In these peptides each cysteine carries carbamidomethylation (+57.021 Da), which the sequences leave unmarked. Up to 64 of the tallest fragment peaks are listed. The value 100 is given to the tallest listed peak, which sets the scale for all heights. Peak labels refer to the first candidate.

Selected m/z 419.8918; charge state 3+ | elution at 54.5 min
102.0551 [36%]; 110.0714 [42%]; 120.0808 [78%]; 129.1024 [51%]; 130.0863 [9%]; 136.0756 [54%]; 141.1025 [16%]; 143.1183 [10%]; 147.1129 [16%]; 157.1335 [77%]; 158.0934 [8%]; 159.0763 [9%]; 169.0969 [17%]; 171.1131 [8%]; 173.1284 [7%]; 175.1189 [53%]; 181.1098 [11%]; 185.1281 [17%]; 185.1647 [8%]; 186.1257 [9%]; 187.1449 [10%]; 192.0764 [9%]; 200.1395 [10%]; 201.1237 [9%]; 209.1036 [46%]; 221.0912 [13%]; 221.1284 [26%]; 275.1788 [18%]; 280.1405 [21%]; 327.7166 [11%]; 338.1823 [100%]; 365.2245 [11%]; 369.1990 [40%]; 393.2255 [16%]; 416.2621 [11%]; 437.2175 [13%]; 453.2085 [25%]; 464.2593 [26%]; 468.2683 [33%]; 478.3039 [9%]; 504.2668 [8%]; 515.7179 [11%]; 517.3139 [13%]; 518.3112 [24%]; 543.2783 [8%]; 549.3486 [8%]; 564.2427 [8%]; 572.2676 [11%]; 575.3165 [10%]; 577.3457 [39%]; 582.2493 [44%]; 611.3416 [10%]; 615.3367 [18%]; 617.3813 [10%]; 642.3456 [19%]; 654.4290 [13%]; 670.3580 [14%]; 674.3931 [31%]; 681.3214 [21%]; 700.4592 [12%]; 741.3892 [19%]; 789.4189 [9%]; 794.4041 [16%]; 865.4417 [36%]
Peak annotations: y2 at 338.1823, a2 at 157.1335, imm. Y at 136.0756, y1 at 175.1189, internal AH at 209.1036, y4 at 582.2493, imm. H at 110.0714, b6 at 577.3457, imm. E at 102.0551, y7 at 865.4417, b5 at 464.2593, y3 at 453.2085, internal AHA at 280.1405, y5 at 681.3214, b2 at 185.1281, y6 at 794.4041, b4 at 393.2255, internal AH-CO at 181.1098, a6 at 549.3486, y4-H2O at 564.2427, y1-NH3 at 158.0934
Leading candidate: AIAHALVEDYR
Conf.: 99%
Molecular formula: C56H88N16O17; Mass error: +1.8 ppm; Intensity explained: 50%; Bond coverage: 8 of 10; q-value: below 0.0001; Order not fixed by the main ion series: A1-I2, A3-H4
Likely co-fragmented peptide: DKGIEVFVGHR/3 at m/z 419.57, with y3 at 369.1990, y4 at 468.2683, b5 at 543.2783, y5 at 615.3367, b6 at 642.3456, b7 at 789.4189

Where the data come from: Protease used: trypsin. Acquisition details: instrument Orbitrap Exploris 480, fragmentation HCD.